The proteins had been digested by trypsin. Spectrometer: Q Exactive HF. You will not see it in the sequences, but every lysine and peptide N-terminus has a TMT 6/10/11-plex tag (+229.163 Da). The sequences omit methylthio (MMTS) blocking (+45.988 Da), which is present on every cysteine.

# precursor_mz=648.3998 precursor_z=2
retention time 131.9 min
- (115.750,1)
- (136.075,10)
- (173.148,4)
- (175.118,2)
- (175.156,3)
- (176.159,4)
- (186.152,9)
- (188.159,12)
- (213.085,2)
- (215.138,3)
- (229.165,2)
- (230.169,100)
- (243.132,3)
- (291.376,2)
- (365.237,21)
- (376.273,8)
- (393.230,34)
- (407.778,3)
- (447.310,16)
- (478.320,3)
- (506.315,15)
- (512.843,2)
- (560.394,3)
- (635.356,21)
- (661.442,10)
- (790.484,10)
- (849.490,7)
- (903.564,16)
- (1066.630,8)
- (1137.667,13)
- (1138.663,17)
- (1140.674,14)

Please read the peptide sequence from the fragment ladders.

Precursor at m/z 648.3998 and 2+, hence neutral mass 1294.785 Da.

y series | from C-terminus | start H2O + H+ (19.018):
y1 376.273: +357.255 = K(+229.16)
y2 447.310: +71.037 = A
y3 560.394: +113.084 = L/I
y4 661.442: +101.048 = T
y5 790.484: +129.042 = E
y6 903.564: +113.080 = L/I
From the end of the y ladder to the whole peptide (MH+): 392.23 = Y with the terminal +229.16

The b series goes from the N-terminus, and its starting value is a proton (1.007):
b1 393.230: +392.223 = Y with the terminal +229.16
b2 506.315: +113.085 = L/I
b3 635.356: +129.041 = E
b5 849.490: +214.134 = a gap consistent with L/I + T
From the last b ion to the whole peptide (MH+, less water): 428.29 = a gap consistent with A + K(+229.16)

Assigned peptide YIETLAK, theoretical mass 1294.790 Da. Note that the steps do not separate L from I.

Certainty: secure, 99%
Peak labels: imm Y at 136.08 | int TL at 215.14 | intact tag at 230.17 | int IE at 243.13 | a1 at 365.24 | y1 at 376.27 | b1 at 393.23 | y2 at 447.31 | a2 at 478.32 | b2 at 506.32 | y3 at 560.39 | b3 at 635.36 | y4 at 661.44 | y5 at 790.48 | b5 at 849.49 | y6 at 903.56